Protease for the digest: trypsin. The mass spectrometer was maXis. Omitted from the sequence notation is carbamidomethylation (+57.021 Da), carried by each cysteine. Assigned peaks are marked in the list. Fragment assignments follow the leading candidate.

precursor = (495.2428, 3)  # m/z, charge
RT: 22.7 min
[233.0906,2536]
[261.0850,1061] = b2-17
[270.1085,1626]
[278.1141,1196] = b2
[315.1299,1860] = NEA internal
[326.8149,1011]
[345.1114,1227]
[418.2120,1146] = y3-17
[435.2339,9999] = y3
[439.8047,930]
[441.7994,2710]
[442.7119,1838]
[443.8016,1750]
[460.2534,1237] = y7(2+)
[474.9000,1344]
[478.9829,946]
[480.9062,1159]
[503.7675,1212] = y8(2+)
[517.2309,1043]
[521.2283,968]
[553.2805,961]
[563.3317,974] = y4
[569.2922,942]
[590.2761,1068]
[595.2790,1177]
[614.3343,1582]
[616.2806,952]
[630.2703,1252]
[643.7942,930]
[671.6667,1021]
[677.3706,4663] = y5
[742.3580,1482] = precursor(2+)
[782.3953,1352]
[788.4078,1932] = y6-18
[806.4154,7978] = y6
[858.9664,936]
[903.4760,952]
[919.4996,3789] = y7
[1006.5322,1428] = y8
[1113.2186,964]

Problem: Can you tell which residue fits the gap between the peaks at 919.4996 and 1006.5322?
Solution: A residue mass of 87.0320, that of serine (S), matches the observed gap of 87.0326.

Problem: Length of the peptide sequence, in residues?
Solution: 12 amino acid residues.

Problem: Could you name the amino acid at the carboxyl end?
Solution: Arginine [R].

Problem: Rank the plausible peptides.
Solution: {"YNEASLENKPYR": 0.99}

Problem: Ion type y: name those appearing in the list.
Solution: y3, y4, y5, y6, y7 and y8.

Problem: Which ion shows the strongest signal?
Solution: The peak at m/z 435.2339 belongs to y3, i.e. the last 3 residues (PYR), charge 1+.

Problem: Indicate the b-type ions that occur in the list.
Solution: b2.

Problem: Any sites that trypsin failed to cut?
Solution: Missed sites: 0.